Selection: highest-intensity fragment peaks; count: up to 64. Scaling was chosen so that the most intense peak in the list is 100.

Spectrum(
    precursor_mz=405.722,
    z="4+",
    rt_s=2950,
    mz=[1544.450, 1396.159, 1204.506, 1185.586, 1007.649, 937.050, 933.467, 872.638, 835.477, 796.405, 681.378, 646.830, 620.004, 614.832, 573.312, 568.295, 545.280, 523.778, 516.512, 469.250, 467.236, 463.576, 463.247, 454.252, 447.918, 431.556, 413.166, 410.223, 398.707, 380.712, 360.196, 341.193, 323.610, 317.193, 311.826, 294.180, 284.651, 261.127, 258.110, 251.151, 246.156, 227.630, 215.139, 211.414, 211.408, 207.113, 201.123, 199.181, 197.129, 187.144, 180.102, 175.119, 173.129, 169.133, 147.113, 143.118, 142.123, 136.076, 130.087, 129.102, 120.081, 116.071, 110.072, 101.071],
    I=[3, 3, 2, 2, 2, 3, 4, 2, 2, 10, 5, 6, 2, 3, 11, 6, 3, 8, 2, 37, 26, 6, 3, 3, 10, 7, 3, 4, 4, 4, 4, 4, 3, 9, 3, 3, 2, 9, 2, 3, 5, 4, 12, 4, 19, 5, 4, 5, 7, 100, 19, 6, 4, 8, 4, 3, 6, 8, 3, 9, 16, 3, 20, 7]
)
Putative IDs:
#1 TILM[+15.9949]VIHDLNHAAR (very high, 99%)
PTMs: oxidation on M4; Molecular formula: C70H118N22O20S; Calculated mass: 1618.8613 Da; Backbone bonds with an ion: 12 of 13; Neutral mass: 1618.859 Da
Peak identities:
175.119,y1
246.156,y2
317.193,y3
454.252,y4
227.630,y4++
568.295,y5
284.651,y5++
681.378,y6
341.193,y6++
796.405,y7
398.707,y7++
933.467,y8
467.236,y8++
311.826,y8+++
523.778,y9++
573.312,y10++
646.830,y11++
431.556,y11+++
469.250,y12+++
215.139,b2
614.832,y11-CH4SO++
197.129,b2-H2O
187.144,a2
251.151,int. IH
261.127,int. LM[+15.9949]
360.196,int. LM[+15.9949]V
110.072,immonium H

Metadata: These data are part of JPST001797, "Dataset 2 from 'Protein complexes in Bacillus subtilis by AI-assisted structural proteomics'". Sample origin: Bacillus subtilis subsp. subtilis str. 168. Conditions of this sample: strain: 168; material: cell debris (insoluble fraction); treatment: in-cell crosslinking with DSSO; fraction: SCX 14. Enzyme used for proteolysis: trypsin. Analysis was carried out on Q Exactive HF.